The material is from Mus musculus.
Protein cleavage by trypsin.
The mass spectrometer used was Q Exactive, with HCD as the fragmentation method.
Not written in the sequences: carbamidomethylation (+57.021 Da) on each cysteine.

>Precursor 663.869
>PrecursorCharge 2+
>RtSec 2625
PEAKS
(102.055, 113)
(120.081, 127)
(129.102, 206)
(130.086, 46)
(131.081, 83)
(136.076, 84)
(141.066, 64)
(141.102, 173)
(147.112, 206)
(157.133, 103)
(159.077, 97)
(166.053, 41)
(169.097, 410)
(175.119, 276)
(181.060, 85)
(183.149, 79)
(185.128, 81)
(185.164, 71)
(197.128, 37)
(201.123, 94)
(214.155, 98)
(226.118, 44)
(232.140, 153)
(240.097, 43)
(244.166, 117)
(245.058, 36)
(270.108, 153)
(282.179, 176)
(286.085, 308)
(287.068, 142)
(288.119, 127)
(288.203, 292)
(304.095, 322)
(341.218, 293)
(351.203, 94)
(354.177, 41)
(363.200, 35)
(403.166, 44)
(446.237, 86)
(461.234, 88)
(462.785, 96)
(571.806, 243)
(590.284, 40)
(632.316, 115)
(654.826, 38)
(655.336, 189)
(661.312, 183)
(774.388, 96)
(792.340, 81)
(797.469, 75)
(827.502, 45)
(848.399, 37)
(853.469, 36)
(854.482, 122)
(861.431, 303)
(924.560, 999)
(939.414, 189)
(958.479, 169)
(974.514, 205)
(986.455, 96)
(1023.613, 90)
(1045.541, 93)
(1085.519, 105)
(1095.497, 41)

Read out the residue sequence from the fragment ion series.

Precursor m/z = 663.869, charge = 2+, neutral mass = 1325.723 Da.

Beginning at water plus a proton (19.018), read the y ions from the C-terminus:
y1 147.112: +128.094 = K
y? 461.234: +314.122 = a gap, perhaps Q + W
y? 590.284: +129.050 = E
y? 661.312: +71.028 = A
y? 774.388: +113.076 = L/I
y? 861.431: +87.043 = S
y? 974.514: +113.083 = L/I
y? 1045.541: +71.027 = A
The gap from the last y ion to the whole peptide (MH+) is 281.19, which corresponds to an unread stretch

b-ion ladder, read starting at the N-terminus, from a single proton (1.007):
b2 185.128: +184.121 = a gap, perhaps A + L/I
b3 282.179: +97.051 = P

Partial sequence: [gap 184.121]PALSLAE[gap 314.122]K. L = Leu or Ile.

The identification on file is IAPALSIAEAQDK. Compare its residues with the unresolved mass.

184.121: IA, 184.121 by calculation
314.122: AQD, 314.123 by calculation
Total: 1325.719 Da calculated, 1325.723 Da from the precursor.

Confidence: 99%
Assigned peaks:
102.055  E immonium
129.102  y_1-H2O
130.086  y_1-NH3
147.112  y_1
157.133  a_2
185.128  b_2
282.179  b_3
461.234  y_4
571.806  y_11(2+)
590.284  y_5
661.312  y_6
774.388  y_7
861.431  y_8
974.514  y_9
1045.541  y_10